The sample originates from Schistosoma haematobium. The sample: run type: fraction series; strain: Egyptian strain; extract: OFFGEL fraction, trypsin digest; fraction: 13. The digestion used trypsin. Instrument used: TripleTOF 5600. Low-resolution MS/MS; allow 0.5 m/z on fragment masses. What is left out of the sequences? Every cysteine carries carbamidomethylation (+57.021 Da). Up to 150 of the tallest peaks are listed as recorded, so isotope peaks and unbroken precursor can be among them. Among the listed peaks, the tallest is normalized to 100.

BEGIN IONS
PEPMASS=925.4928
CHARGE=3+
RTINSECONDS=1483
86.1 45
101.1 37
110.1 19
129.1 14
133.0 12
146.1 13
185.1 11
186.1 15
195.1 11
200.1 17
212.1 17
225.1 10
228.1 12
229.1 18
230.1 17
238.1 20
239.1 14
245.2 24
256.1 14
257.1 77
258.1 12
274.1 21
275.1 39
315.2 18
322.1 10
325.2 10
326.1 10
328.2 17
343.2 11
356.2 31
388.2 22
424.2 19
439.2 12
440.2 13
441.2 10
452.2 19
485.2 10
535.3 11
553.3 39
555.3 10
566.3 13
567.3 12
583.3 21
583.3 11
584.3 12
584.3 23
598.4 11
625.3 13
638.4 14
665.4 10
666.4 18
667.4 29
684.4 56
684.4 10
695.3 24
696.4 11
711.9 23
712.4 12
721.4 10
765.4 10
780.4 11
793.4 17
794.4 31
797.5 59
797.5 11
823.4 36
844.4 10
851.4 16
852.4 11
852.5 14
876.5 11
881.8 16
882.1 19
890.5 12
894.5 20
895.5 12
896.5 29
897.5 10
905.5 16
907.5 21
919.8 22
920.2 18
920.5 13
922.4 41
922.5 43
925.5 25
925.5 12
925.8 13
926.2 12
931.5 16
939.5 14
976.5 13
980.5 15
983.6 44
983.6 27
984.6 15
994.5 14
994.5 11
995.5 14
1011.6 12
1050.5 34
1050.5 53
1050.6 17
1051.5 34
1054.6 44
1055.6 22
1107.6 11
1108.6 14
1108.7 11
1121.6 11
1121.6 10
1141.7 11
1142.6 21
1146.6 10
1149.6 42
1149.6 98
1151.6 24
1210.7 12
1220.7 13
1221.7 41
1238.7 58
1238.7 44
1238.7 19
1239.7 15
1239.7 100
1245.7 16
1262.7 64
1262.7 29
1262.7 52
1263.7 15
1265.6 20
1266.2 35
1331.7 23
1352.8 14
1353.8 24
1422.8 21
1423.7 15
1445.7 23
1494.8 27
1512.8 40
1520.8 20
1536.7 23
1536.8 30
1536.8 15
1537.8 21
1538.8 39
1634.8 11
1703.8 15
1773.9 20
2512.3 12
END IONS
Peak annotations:
y(2)+ +LL	245.2
y(5)+ +HSN	583.3
y(6)+ +T	684.4
y(7)+ +I	797.5
y(8)+ +V	896.5
y(9)+ +S	983.6
y(10)+ +A	1054.6
y(11)+ +S	1141.7
y(12)+ +P	1238.7
y(13)+ +N	1352.8
y(14)+ +C	1512.8
y(18)++	976.5
b(2)+ +AG	129.1
b(3)+ +Q	257.1
b(4)+ +V	356.2
b(5)+ +E	485.2
b(8)+ +SNH	823.4
b(9)+ +V	922.5
b(10)+ +Q	1050.5
b(11)+ +V	1149.6
b(12)+ +L	1262.7
b(13)+ +C	1422.8
b(13)++	711.9
b(14)+ +N	1536.8
b(24)++	1265.6
b(24)+++	844.4
y(6)-H2O+	666.4
y(6)-NH3+	667.4
y(7)-NH3+	780.4
y(12)-H2O+	1220.7
y(12)-NH3+	1221.7
y(14)-H2O+	1494.8
b(9)-NH3+	905.5
b(12)-NH3+	1245.7
b(17)-H2O+	1773.9
b(19)-H2O++	980.5
a(2)+	101.1
a(3)+	229.1
a(4)+	328.2
a(9)+	894.5
a(11)+	1121.6
parent-H2O+++	919.8
L/I immonium	86.1
H immonium	110.1
y(8)+ iso1	897.5
y(10)+ iso1	1055.6
b(13)+ iso1	1423.7
Sequence: AGQVESNHVQVLCNPSASVITHSNLL
Estimated confidence: confident
Other candidates: n/a
Elemental formula: C117H192N36O40S
Theoretical neutral mass: 2773.3817 Da
Backbone bonds with an ion: 19 of 25
Observed mass: 2773.457 Da
Termini: one end was not made by the enzyme
Order not fixed by the main ion series: A1-G2, S6-H8, H22-N24